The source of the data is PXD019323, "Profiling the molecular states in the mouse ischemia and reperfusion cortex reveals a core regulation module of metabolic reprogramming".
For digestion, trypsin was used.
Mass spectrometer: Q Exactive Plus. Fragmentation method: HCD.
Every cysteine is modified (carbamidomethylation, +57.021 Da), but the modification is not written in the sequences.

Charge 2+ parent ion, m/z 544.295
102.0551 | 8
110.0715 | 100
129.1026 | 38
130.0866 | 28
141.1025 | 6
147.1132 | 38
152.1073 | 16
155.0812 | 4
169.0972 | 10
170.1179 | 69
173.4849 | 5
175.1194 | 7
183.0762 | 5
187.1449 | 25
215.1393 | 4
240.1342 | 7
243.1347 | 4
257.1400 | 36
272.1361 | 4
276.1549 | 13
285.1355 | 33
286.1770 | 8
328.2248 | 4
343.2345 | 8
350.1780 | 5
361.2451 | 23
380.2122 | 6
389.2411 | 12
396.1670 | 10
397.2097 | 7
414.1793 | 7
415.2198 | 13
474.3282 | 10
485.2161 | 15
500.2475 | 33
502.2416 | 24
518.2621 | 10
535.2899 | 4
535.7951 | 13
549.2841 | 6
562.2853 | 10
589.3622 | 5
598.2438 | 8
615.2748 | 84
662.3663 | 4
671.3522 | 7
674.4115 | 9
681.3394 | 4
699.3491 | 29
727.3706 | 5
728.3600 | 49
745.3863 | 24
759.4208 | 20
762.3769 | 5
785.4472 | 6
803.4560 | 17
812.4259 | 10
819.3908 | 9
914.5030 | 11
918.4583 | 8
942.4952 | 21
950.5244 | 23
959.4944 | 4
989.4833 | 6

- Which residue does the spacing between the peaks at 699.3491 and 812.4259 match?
  Gap of 113.0768 observed, consistent with residue mass 113.0841 for leucine or isoleucine (L/I).

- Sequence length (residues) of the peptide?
  Peptide length = 8 residues.

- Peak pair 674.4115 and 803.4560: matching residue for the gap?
  The gap amounts to 129.0445; the matching residue is glutamate (E) at residue mass 129.0426.

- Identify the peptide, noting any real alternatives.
  HFEAK(+86.04)IEK
Match confidence: highly likely

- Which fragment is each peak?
  147.1132 = y1, 276.1549 = y2, 389.2411 = y3, 674.4115 = y5, 803.4560 = y6, 950.5244 = y7, 285.1355 = b2, 414.1793 = b3, 485.2161 = b4, 699.3491 = b5, 350.1780 = b5^2, 812.4259 = b6, 129.1026 = y1-H2O, 130.0866 = y1-NH3, 785.4472 = y6-H2O, 396.1670 = b3-H2O, 681.3394 = b5-H2O, 257.1400 = a2, 671.3522 = a5, 535.2899 = parent-H2O^2, 397.2097 = int. EAK(+86.04)-H2O, 415.2198 = int. EAK(+86.04), 562.2853 = int. FEAK(+86.04), 102.0551 = immonium E, 110.0715 = immonium H